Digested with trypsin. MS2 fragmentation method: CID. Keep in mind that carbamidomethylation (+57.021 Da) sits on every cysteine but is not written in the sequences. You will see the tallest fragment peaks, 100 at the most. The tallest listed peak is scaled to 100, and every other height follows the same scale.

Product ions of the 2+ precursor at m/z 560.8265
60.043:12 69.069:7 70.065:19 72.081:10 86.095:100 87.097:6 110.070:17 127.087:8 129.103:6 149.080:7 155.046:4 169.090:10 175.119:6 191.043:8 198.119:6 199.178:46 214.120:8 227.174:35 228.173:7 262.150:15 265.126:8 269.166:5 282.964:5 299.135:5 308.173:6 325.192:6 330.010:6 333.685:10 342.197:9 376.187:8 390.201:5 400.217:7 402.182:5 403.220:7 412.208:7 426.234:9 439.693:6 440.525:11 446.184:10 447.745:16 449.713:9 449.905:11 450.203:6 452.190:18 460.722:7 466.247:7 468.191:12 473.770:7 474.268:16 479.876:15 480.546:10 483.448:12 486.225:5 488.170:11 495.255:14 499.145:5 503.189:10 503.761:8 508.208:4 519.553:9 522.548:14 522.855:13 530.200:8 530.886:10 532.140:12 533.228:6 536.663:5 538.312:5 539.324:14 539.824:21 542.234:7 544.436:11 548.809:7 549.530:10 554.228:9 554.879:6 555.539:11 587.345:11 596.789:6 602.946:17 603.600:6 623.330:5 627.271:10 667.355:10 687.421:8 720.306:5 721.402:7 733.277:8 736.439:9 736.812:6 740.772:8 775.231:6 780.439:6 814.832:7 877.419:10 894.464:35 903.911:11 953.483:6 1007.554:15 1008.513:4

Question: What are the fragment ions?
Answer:
ion	m/z
y4+	495.26
y5++ +K[+43.0058]	333.69
y7+ +DL	894.46
y7++	447.75
y8+ +L	1007.55
b2+ +IL	227.17
b3+ +D	342.20
y1-H2O+	129.10
a2+	199.18
internal DLK[+43.0058]	400.22
imm(L/I)	86.10
imm(L/I) iso1	87.10

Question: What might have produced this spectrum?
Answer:
1. ILDLK[+43.0058]GQYK [probable]